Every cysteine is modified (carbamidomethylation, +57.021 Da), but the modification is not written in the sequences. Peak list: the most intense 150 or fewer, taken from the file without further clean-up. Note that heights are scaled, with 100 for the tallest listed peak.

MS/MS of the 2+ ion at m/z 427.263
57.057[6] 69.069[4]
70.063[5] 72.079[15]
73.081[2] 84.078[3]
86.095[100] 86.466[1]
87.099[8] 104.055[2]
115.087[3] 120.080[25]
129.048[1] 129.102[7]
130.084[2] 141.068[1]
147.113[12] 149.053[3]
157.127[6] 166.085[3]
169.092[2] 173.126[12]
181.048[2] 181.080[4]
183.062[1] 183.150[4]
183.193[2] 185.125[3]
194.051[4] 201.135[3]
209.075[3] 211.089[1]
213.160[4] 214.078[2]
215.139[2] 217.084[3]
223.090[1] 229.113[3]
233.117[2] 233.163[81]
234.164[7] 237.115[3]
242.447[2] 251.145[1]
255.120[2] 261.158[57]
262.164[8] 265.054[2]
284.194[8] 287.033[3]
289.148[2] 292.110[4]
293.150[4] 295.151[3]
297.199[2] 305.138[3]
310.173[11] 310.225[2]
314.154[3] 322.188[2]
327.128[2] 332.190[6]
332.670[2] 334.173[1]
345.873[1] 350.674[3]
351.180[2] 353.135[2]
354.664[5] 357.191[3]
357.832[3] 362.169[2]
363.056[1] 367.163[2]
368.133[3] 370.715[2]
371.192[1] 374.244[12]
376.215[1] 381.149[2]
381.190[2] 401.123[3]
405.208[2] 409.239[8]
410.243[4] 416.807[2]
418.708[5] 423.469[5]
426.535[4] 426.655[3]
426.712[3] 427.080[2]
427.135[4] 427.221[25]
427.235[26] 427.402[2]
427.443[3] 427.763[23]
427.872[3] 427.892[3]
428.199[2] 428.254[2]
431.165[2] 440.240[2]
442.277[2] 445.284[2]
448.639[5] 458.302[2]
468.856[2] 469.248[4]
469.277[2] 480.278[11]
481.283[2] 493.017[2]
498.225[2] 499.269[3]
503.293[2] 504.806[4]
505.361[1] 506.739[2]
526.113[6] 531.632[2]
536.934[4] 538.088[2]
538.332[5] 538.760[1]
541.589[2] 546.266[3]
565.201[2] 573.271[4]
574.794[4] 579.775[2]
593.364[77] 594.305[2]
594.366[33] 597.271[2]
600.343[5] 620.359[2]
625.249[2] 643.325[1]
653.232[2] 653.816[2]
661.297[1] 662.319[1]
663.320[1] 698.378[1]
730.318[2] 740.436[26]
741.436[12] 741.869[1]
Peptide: LFLAVYK
Match probability: 99%
Calculated mass: 852.5109 Da; Backbone bonds with an ion: 6 of 6; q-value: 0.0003; Source protein: Uncharacterized protein (L484_001701, W9R7K2); Residues: 173-179; Stretches of unproven order: none
Annotated peaks: 72.079 imm V; 73.081 imm V M+1; 86.095 imm L/I; 87.099 imm L/I M+1; 120.080 imm F; 129.102 y1-H2O+; 130.084 y1-NH3+; 147.113 y1+; 233.163 a2+; 234.164 a2+ M+1; 261.158 b2+; 262.164 b2+ M+1; 284.194 internal LAV; 293.150 y2-NH3+; 310.173 y2+; 334.173 internal AVY; 370.715 y6++; 374.244 b3+; 409.239 y3+; 410.243 y3+ M+1; 445.284 b4+; 480.278 y4+; 481.283 y4+ M+1; 593.364 y5+; 594.366 y5+ M+1; 740.436 y6+; 741.436 y6+ M+1

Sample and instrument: The sample originates from Morus alba. Sample details: material: suspension culture cells; extract: total protein, phenol extraction, tryptic digest. Peptides were produced with trypsin as the protease. The fragmentation method was CID, and the measurements were made on 6550 iFunnel Q-TOF LC/MS.